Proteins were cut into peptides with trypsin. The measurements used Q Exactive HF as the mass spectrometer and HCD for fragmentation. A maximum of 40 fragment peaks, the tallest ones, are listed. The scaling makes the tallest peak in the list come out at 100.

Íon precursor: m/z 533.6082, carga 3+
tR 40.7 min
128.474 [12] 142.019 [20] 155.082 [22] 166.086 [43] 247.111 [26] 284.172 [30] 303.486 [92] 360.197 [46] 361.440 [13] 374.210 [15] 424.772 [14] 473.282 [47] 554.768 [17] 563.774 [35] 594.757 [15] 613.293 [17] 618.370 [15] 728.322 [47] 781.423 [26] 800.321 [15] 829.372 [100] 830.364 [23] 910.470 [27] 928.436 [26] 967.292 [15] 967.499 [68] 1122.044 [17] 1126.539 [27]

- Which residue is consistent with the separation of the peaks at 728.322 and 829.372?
  Here the gap is 101.050, a match for threonine (T) with its residue mass of 101.048.

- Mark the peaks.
  y_2 +HK = 284.172 | y_5 +EEA = 613.293 | y_6 +D = 728.322 | y_7 +T = 829.372 | y_8 +V = 928.436 | y_10 +PT = 1126.539 | y_10++ = 563.774 | b_2 +VM[Oxidation] = 247.111 | b_3 +I = 360.197 | b_4 +L = 473.282 | y_10-H2O++ = 554.768 | internal M[Oxidation]IL = 374.210

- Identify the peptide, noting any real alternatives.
  VM[Oxidation]ILPTVTDEEAHK
Match probability: 99%

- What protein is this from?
  1-Cys peroxiredoxin (Prx6b, Q9GPQ1), residues 183 to 196.

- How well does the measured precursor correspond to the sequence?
  Error +0.4 ppm vs. calculated m/z 533.6080.

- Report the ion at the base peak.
  mz=829.372; ion=y_7; description=the last 7 residues (TDEEAHK), charge 1+

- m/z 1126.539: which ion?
  m/z 1126.539 = y_10; the last 10 residues (PTVTDEEAHK), charge 1+.